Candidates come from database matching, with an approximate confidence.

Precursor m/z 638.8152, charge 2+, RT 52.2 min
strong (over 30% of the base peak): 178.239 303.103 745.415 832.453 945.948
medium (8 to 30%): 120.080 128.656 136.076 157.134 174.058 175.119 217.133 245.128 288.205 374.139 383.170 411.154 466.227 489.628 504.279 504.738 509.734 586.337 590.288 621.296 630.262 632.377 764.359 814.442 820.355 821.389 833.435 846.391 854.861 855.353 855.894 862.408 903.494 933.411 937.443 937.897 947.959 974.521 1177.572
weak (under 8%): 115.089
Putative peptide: (ac)-MEAASGALSELR (99%)
Mods: acetylation on the N-terminus
Molecular formula: C52H89N15O20S
Theoretical neutral mass: 1275.6129 Da
Backbone bonds with an ion: 8 of 11
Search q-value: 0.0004
Assigned peaks:
  175.12 y1
  288.21 y2
  504.28 y4
  745.42 y7
  832.45 y8
  903.49 y9
  974.52 y10
  174.06 b1
  303.10 b2
  374.14 b3
  814.44 y8-H2O

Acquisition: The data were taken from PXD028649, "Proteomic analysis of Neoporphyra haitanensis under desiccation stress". Origin (species): Pyropia haitanensis. Conditions of this sample: material: thalli; treatment: desiccation to 5% relative water content. The protease used was trypsin. The spectra come from Orbitrap Fusion Lumos, and fragmentation was by HCD.